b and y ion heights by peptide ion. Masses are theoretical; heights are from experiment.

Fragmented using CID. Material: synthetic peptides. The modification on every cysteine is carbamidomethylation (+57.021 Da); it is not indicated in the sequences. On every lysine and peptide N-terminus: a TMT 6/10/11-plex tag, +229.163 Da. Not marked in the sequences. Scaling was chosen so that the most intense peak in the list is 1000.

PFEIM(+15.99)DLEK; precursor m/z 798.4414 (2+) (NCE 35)
327.2230 10 "b1"
376.2757 490 "y1"
474.2914 70 "b2"
505.3183 170 "y2"
603.3340 360 "b3"
618.4024 1000 "y3"
635.3336 20 "y8(2+)"
716.4180 220 "b4"
733.4293 150 "y4"
863.4534 40 "b5"
880.4647 100 "y5"
978.4804 570 "b6"
993.5488 140 "y6"
1091.5645 90 "b7"
1122.5914 60 "y7"
1220.6071 210 "b8"
1269.6598 20 "y8"

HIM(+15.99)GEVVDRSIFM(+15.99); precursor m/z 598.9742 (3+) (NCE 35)
313.1216 206 "y2"
314.1779 111 "b3(2+)"
342.6887 48 "b4(2+)"
367.2291 95 "b1"
407.2100 317 "b5(2+)"
442.2207 48 "y7(2+)"
456.7442 428 "b6(2+)"
480.3132 79 "b2"
491.7549 32 "y8(2+)"
506.2784 190 "b7(2+)"
513.2377 48 "y4"
556.2762 79 "y9(2+)"
563.7919 619 "b8(2+)"
584.7870 159 "y10(2+)"
627.3486 48 "b3"
641.8424 63 "b9(2+)"
658.3047 48 "y11(2+)"
669.3389 32 "y5"
684.3701 48 "b4"
685.3584 79 "b10(2+)"
714.8467 32 "y12(2+)"
741.9005 1000 "b11(2+)"
784.3658 238 "y6"
813.4127 79 "b5"
815.4346 810 "b12(2+)"
883.4342 254 "y7"
912.4811 32 "b6"
982.5026 95 "y8"
1168.5667 32 "y10"

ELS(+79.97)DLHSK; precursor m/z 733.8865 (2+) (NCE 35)
359.2128 70 "b1"
376.2757 170 "y1"
463.3078 90 "y2"
472.2969 70 "b2"
498.2417 10 "y6(2+)"
502.7362 10 "b6(2+)"
546.2522 110 "b7(2+)"
600.3667 90 "y3"
639.2952 1000 "b3"
713.4507 430 "y4"
754.3221 130 "b4"
828.4777 110 "y5"
867.4062 50 "b5"
995.4760 140 "y6"
1004.4651 40 "b6"
1091.4972 50 "b7"
1108.5601 20 "y7"

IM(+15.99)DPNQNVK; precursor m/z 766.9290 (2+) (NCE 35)
343.2543 37 "b1"
376.2757 111 "y1"
589.3871 37 "y3"
605.3166 556 "b3"
928.5413 1000 "y6"
1043.5682 37 "y7"
1157.5823 74 "b8"
1190.6036 37 "y8"

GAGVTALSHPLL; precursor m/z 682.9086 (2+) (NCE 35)
245.1860 20 "y2"
342.2387 300 "y3"
358.2288 10 "b2"
415.2502 20 "b3"
479.2976 50 "y4"
504.2979 30 "y10(2+)"
512.2928 460 "b9(2+)"
514.3187 60 "b4"
560.8193 180 "b10(2+)"
566.3297 60 "y5"
615.3663 90 "b5"
617.3613 1000 "b11(2+)"
686.4034 80 "b6"
750.4509 20 "y7"
799.4875 330 "b7"
851.4985 30 "y8"
886.5195 610 "b8"
1007.5884 20 "y10"
1023.5784 660 "b9"

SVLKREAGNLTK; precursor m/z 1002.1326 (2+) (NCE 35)
317.2022 152 "b1"
376.2757 826 "y1"
416.2707 196 "b2"
477.3234 435 "y2"
529.3547 152 "b3"
559.3300 65 "y8(2+)"
586.3818 130 "b6(2+)"
590.4075 217 "y3"
621.9003 87 "b7(2+)"
650.4111 43 "b8(2+)"
704.4504 196 "y4"
707.4326 630 "b9(2+)"
737.9589 239 "y9(2+)"
761.4719 565 "y5"
763.9746 174 "b10(2+)"
794.5010 196 "y10(2+)"
814.4984 783 "b11(2+)"
832.5090 1000 "y6"
844.0352 457 "y11(2+)"
886.6126 609 "b4"
961.5516 543 "y7"
1042.7137 348 "b5"
1117.6527 326 "y8"
1171.7563 696 "b6"
1242.7935 326 "b7"
1299.8149 174 "b8"
1413.8578 304 "b9"
1474.9105 174 "y9"
1526.9419 261 "b10"
1587.9946 152 "y10"
1627.9895 478 "b11"
1687.0631 174 "y11"

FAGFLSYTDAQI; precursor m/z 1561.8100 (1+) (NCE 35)
448.2757 20 "b2"
505.2972 60 "b3"
652.3656 210 "b4"
765.4497 280 "b5"
852.4817 220 "b6"
1015.5450 110 "b7"
1116.5928 130 "b8"
1231.6196 1000 "b9"
1302.6567 320 "b10"
1430.7153 470 "b11"